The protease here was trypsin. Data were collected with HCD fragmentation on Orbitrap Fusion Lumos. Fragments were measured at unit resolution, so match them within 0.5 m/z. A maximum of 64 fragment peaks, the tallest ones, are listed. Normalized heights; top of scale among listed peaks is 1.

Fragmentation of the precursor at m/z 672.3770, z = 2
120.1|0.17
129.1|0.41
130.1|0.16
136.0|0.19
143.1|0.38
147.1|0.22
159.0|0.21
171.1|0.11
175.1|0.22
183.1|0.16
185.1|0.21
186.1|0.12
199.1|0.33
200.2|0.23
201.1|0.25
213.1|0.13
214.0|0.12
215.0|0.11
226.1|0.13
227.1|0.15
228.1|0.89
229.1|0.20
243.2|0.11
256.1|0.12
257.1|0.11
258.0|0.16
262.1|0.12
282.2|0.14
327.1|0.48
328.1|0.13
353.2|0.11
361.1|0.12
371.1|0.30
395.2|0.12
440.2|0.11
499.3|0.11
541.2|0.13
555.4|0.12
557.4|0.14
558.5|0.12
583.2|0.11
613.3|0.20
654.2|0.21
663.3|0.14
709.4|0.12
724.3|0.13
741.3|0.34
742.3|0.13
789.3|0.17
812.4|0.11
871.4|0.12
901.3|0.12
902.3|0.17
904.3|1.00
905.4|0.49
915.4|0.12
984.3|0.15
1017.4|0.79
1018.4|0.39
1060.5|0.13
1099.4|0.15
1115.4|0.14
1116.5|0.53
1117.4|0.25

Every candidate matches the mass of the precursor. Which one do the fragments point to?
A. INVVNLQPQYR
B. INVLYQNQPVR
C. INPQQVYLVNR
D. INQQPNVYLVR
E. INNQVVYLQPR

B

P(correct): 99%
Fragment ions: 136.0: Imm-Y | 175.1: y1 | 228.1: b2 | 256.1: y2-H2O | 327.1: b3 | 353.2: y3-H2O | 371.1: y3 | 440.2: b4 | 499.3: y4 | 613.3: y5 | 663.3: parent-H2O^2 | 741.3: y6 | 742.3: y6 13C | 904.3: y7 | 905.4: y7 13C | 1017.4: y8 | 1018.4: y8 13C | 1116.5: y9 | 1117.4: y9 13C